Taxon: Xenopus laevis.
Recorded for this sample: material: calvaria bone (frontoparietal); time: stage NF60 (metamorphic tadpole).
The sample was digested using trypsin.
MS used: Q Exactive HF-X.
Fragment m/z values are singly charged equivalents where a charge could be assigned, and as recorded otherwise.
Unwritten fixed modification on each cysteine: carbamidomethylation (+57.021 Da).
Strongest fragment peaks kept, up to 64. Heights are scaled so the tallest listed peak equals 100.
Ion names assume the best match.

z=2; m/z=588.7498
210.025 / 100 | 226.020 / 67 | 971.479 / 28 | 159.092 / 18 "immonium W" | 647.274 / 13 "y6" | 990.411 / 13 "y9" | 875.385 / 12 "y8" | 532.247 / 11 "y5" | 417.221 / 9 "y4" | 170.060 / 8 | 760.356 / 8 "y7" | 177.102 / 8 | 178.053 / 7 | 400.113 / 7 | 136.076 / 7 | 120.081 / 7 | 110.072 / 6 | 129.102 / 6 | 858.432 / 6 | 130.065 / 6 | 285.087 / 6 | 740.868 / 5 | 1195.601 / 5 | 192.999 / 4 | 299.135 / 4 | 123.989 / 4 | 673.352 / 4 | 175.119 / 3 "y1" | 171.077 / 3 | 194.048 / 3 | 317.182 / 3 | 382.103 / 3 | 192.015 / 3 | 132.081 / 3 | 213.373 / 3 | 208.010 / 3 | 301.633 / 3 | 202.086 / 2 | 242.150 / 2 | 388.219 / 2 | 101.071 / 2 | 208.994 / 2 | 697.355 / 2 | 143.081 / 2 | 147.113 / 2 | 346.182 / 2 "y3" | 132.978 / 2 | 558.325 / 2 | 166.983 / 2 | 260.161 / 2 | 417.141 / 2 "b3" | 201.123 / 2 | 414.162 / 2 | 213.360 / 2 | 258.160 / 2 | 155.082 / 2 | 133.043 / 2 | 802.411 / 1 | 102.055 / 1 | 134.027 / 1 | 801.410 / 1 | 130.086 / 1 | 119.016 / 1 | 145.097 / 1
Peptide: WDDLDDANGR (prob. 0.99)
Precursor error: +0.6 ppm
Explained intensity: 20%